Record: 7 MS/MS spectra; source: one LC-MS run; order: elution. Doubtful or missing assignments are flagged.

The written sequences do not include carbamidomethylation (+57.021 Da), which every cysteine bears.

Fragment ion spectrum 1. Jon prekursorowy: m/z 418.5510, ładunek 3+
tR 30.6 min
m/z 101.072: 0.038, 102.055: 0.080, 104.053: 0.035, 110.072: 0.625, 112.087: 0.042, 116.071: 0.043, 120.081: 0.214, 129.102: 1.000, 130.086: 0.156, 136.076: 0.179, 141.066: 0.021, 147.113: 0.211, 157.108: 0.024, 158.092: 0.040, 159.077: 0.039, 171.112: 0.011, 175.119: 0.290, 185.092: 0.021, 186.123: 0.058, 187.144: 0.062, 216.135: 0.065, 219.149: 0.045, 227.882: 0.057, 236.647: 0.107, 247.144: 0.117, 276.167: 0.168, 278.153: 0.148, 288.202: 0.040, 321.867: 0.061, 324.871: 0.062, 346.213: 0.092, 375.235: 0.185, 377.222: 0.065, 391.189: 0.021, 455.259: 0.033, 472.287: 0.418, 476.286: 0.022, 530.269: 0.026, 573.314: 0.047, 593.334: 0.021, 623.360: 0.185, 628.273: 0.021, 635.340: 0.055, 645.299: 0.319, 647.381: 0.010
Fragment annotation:
102.055  E immonium
110.072  H immonium
112.087  R-NH3 immonium
120.081  F immonium
157.108  y(1)-H2O
158.092  y(1)-NH3
175.119  y(1)
185.092  internal PS
236.647  y(4)++
288.202  y(2)
375.235  y(3)
455.259  y(4)-NH3
472.287  y(4)
530.269  b(4)
628.273  b(5)-NH3
645.299  b(5)
Likeliest peptide: RPFEDHPSLR
Probability correct: 0.99
Alternatives: n/a
PTMs: none
Backbone bonds with an ion: 6 of 9
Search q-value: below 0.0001
Observed mass: 1252.631 Da

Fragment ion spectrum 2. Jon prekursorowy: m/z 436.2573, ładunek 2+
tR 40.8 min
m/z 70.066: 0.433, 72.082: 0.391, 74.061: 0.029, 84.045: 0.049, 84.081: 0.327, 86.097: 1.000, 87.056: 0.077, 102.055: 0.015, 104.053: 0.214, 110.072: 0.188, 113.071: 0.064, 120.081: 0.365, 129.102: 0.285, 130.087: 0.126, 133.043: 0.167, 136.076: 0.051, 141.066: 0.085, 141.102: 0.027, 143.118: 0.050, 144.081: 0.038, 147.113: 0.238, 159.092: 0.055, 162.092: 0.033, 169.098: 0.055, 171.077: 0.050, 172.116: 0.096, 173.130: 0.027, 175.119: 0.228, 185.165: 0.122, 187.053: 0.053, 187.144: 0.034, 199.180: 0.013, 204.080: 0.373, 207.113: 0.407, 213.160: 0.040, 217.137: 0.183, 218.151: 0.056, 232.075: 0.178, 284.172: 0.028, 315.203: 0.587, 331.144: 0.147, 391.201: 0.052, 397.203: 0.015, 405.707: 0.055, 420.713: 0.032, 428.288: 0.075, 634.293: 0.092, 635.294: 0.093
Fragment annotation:
70.066  P immonium
72.082  V immonium
84.081  K-NH3 immonium
86.097  L/I immonium
129.102  y(1)-H2O
130.087  y(1)-NH3
133.043  a(1)
141.102  internal PA-CO
147.113  y(1)
169.098  internal PA
185.165  internal VL-CO
204.080  a(2)
213.160  internal VL
218.151  y(2)
232.075  b(2)
315.203  y(3)
331.144  b(3)
428.288  y(4)
Likeliest peptide: CAVLLPAK
Probability correct: 0.99
Alternatives: n/a
PTMs: only the fixed ones
Backbone bonds with an ion: 6 of 7
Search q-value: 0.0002
Observed mass: 870.500 Da

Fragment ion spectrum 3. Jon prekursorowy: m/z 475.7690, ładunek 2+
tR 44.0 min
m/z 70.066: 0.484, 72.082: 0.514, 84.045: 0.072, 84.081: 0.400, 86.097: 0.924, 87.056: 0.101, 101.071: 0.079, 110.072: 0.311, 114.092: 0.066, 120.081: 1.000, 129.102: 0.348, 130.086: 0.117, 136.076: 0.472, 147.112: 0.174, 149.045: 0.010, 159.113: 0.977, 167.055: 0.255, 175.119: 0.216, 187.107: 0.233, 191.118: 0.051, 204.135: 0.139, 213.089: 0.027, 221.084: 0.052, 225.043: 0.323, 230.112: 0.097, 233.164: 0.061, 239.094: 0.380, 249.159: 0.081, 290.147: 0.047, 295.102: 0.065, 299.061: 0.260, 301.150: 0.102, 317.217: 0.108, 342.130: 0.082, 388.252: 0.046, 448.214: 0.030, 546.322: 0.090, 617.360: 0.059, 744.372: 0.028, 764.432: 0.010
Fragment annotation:
72.082  V immonium
84.081  K-NH3 immonium
86.097  L/I immonium
120.081  F immonium
129.102  y(1)-H2O
130.086  y(1)-NH3
147.112  y(1)
159.113  a(2)
187.107  b(2)
204.135  y(2)
230.112  internal ASA
301.150  internal ASAA
317.217  y(3)
388.252  y(4)
546.322  y(6)
617.360  y(7)
764.432  y(8)
Likeliest peptide: SVFASAAIGK
Probability correct: 0.50
Alternatives: SVFASAALGK (0.50)
Observed mass: 949.523 Da

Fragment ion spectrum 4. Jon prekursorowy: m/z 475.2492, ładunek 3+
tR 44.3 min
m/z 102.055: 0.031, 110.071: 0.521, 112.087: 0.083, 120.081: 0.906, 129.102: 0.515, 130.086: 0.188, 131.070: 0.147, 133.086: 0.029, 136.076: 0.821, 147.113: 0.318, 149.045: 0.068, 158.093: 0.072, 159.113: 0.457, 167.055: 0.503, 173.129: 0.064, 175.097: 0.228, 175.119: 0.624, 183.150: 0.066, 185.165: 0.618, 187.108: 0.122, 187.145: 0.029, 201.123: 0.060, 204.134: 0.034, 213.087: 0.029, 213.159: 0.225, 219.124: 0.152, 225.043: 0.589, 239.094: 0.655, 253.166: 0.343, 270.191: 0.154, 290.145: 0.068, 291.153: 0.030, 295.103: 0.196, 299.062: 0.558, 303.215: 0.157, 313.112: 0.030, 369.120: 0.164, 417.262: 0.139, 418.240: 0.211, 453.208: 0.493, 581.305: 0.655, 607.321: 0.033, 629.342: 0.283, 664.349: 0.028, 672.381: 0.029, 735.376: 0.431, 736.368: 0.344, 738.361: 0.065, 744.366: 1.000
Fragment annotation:
112.087  R-NH3 immonium
120.081  F immonium
129.102  y(1)-H2O
130.086  y(1)-NH3
136.076  Y immonium
147.113  y(1)
253.166  b(2)-NH3
270.191  b(2)
291.153  y(4)++
303.215  y(2)
417.262  b(3)
418.240  y(3)
581.305  y(4)
629.342  b(5)
744.366  b(6)
Likeliest peptide: IRFPDDVYDRK
Probability correct: 0.99
Alternatives: n/a
PTMs: none
Backbone bonds with an ion: 8 of 10
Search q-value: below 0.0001
Observed mass: 1422.726 Da

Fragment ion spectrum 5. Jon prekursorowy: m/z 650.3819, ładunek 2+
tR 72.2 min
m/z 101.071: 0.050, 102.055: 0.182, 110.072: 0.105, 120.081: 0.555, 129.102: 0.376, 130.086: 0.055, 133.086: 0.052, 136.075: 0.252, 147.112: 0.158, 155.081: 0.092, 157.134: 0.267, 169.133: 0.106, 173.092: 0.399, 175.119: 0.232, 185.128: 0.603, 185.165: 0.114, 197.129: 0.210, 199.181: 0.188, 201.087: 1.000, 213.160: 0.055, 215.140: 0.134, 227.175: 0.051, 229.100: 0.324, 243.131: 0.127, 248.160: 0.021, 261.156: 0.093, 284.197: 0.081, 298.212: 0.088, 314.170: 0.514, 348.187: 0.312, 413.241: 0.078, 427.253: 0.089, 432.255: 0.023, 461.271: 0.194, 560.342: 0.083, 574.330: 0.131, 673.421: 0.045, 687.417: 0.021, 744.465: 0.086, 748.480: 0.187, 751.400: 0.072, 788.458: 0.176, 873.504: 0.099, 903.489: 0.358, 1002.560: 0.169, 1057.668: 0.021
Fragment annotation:
102.055  E immonium
129.102  y(1)-H2O
130.086  y(1)-NH3
147.112  y(1)
173.092  a(2)
201.087  b(2)
261.156  y(2)
284.197  internal ALV
314.170  b(3)
348.187  y(3)
413.241  internal EALV
427.253  b(4)
461.271  y(4)
560.342  y(5)
673.421  y(6)
744.465  y(7)
873.504  y(8)
Likeliest peptide: AELLEALVISNK
Probability correct: 0.99
Alternatives: n/a
PTMs: none
Backbone bonds with an ion: 10 of 11
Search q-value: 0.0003
Observed mass: 1298.749 Da

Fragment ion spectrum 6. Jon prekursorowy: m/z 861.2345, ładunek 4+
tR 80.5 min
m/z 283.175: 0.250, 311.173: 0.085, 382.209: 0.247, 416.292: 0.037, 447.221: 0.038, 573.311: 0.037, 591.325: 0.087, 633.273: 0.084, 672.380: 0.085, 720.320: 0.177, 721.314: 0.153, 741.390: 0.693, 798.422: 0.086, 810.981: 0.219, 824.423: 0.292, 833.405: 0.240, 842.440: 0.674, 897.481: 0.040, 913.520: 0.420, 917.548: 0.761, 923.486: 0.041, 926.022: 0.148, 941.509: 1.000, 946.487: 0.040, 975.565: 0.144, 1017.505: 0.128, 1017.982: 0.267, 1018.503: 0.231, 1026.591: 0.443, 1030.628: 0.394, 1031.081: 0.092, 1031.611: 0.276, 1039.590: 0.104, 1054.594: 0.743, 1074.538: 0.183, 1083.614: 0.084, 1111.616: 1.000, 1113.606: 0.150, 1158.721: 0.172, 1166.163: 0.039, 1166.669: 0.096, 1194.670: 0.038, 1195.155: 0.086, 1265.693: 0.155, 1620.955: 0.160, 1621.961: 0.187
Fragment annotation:
311.173  internal GPGV
382.209  internal PGVQ
416.292  y(4)
591.325  internal PDLHK
741.390  b(6)
810.981  y(14)++
824.423  b(7)-H2O
842.440  b(7)
913.520  a(8)
917.548  y(8)
926.022  y(16)++
941.509  b(8)
975.565  y(17)++
1026.591  a(9)
1030.628  y(9)
1031.081  y(18)-NH3++
1039.590  y(18)++
1054.594  b(9)
1083.614  a(10)
1111.616  b(10)
1158.721  y(10)
1166.163  y(21)++
1166.669  y(21)++ isotope
1194.670  y(22)++
1265.693  b(12)
1620.955  y(14)
1621.961  y(14) isotope
Likeliest peptide: LRNELDTVLGPGVQVTEPDLHKLPYLQAVVK
Probability correct: 0.45
Alternatives: LRNEIDTVLGPGVQVTEPDLHKLPYLQAVVK (0.45)
Observed mass: 3440.909 Da

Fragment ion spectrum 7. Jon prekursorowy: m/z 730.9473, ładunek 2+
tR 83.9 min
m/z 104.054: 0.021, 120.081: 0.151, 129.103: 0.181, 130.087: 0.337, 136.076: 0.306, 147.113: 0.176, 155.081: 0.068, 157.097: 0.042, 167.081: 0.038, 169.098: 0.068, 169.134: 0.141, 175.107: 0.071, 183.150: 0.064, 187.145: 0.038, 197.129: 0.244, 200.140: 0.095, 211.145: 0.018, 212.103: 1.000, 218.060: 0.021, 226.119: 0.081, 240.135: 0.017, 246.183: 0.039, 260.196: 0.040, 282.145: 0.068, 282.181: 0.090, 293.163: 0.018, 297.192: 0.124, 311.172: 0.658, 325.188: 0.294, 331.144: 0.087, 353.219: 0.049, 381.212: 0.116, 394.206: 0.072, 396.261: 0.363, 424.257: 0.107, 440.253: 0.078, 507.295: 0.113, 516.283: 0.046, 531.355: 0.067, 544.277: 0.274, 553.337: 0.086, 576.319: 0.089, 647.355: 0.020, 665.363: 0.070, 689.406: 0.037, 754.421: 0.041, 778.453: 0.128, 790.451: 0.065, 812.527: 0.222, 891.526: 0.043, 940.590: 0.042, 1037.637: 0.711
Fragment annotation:
129.103  y(1)-H2O
130.087  y(1)-NH3
147.113  y(1)
169.134  a(2)
197.129  b(2)
226.119  internal PGA
240.135  internal APA
260.196  y(2)
282.181  internal PAL
293.163  b(3)-H2O
311.172  b(3)
325.188  internal PNI
353.219  internal APAL
396.261  a(4)
424.257  b(4)
440.253  internal PALSA
507.295  internal PGAPAL
531.355  y(5)
553.337  internal PALSAL
812.527  y(8)
940.590  y(10)
1037.637  y(11)
Likeliest peptide: VPNIPGAPALSALLK
Probability correct: 0.99
Alternatives: n/a
PTMs: none
Backbone bonds with an ion: 8 of 14
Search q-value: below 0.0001
Observed mass: 1459.880 Da

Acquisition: The sample material stems from Arabidopsis thaliana. The sample: strain: Col-0; material: roots; treatment: naphthyl acetic acid; dose: 5 µM; time: 3 days after treatment (17 days growth); medium: 0.3x Murashige and Skoog, 1% sucrose, liquid; extract: anti-GFP co-immunoprecipitation of crosslinked microsomes. Protein digestion was performed with trypsin. Instrument = Q Exactive.